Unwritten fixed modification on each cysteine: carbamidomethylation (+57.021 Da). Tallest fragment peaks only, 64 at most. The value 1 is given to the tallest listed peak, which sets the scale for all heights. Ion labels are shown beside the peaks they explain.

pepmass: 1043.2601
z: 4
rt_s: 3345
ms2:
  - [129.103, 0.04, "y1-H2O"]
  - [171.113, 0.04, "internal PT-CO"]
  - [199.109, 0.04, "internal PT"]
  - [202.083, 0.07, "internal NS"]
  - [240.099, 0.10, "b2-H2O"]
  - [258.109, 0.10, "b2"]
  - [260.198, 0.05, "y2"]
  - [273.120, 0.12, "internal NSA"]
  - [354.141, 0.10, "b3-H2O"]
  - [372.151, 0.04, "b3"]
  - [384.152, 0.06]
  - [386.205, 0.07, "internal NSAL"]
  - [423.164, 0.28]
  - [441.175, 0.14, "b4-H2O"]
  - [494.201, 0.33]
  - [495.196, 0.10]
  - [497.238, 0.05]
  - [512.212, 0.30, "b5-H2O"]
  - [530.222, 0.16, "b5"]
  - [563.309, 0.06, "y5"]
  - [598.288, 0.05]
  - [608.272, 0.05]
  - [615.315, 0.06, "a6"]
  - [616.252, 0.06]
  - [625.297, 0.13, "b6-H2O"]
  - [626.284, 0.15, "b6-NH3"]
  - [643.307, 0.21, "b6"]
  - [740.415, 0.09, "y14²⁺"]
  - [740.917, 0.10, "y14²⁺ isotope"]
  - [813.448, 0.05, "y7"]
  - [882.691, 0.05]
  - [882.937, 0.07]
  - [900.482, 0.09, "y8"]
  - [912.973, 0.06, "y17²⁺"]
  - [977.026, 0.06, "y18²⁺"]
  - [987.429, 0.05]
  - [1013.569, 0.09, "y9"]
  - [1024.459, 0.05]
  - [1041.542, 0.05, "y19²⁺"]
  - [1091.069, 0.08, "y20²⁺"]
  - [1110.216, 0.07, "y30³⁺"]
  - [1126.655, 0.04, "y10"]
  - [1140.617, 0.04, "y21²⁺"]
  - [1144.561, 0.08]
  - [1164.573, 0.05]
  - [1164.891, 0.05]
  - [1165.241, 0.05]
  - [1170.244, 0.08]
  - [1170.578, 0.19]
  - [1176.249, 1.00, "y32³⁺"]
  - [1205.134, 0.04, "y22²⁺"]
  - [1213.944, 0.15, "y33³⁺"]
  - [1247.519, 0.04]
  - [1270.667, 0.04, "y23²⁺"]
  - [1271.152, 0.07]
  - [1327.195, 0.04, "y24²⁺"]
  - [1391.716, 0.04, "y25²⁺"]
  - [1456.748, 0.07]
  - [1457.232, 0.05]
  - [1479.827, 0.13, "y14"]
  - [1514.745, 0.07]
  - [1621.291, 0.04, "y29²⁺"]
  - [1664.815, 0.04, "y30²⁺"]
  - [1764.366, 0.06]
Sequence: EQNSALPTSSQDEELMEVVEKSEEPAGQILSHLSSELK via the M+1 peak (confidence 90%)
Modified residues: none; Formula: C175H286N46O69S; Calculated mass: 4168.0005 Da; Backbone bonds with an ion: 22 of 37; Protein's organism: Homo sapiens; Observed mass: 4169.011 Da (M+1 peak)

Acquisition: The sample derives from Homo sapiens. Enzyme used for proteolysis: trypsin. Fragmentation = HCD.